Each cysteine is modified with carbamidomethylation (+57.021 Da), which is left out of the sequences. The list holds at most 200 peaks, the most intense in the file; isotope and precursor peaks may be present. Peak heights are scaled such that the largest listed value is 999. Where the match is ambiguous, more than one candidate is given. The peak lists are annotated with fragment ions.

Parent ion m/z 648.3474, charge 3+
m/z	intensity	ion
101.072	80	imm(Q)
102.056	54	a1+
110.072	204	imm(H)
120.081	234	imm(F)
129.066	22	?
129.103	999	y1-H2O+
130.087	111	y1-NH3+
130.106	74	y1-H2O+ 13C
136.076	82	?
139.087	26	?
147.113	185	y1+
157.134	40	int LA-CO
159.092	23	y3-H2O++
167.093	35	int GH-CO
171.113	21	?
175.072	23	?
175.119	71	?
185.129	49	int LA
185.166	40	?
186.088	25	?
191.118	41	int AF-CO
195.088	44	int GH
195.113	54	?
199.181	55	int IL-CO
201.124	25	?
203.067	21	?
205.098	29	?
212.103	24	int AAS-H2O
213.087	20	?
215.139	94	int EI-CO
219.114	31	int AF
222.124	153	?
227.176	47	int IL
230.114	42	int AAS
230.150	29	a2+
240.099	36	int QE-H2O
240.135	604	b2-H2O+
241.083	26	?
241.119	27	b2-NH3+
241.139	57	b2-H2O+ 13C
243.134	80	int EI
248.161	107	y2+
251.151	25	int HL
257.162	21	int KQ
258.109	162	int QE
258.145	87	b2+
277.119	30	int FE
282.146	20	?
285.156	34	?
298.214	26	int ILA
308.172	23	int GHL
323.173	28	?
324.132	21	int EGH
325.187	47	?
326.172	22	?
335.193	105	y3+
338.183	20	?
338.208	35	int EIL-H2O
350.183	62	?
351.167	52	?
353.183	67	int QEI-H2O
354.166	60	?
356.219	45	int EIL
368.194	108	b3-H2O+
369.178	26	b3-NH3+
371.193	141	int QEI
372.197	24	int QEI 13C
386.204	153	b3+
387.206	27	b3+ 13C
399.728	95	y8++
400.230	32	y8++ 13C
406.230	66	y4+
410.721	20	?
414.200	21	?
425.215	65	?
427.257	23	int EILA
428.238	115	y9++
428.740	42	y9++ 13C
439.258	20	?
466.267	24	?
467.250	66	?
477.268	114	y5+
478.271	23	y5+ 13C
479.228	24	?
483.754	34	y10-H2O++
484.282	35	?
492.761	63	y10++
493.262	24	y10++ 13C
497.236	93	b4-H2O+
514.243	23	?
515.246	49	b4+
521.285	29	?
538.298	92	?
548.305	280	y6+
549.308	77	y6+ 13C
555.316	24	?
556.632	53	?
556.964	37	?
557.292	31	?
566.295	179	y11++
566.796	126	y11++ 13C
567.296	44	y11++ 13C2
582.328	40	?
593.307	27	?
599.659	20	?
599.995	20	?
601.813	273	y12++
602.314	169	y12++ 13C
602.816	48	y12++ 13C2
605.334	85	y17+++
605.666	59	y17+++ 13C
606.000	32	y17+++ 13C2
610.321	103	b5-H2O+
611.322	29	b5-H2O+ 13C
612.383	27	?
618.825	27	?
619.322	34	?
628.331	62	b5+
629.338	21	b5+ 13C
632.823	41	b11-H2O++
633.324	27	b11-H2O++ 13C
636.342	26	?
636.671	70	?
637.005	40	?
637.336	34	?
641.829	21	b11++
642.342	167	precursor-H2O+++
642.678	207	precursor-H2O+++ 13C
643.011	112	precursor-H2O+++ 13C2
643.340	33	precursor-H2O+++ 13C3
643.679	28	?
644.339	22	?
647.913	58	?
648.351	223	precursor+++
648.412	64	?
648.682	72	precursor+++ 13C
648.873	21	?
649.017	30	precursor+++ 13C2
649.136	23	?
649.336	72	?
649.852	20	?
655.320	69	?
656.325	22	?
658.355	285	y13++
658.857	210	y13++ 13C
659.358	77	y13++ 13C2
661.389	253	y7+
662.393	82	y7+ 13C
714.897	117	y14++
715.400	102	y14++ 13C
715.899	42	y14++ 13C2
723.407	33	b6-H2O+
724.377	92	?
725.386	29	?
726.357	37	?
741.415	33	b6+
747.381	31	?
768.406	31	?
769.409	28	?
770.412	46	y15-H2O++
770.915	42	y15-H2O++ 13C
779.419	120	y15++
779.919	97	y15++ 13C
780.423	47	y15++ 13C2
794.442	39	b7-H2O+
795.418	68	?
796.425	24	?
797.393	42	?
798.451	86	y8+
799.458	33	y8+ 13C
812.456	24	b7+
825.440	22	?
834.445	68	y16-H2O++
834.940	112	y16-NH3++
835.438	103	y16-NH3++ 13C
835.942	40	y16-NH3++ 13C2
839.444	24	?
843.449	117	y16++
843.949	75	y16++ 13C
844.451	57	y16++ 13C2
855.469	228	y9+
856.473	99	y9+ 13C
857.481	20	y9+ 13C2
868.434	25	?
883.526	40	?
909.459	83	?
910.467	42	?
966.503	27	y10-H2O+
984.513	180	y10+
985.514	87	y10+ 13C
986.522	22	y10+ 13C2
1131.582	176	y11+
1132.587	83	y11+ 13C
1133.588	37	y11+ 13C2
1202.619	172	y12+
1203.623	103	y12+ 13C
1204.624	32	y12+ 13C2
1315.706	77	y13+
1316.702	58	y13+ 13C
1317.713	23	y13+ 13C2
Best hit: EKQEILAFEGHLAAASTK, 99%
Modifications: none; Molecular formula: C86H139N23O28; Precursor mass error: +2.3 ppm; Intensity explained: 80%; Bonds covered: 17 of 17; Species: Homo sapiens; Observed mass: 1942.020 Da

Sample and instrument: The sample was prepared from Homo sapiens. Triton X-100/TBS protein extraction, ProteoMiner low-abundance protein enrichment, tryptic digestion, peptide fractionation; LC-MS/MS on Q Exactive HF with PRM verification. The peptides result from digestion with trypsin. Fragmentation by HCD.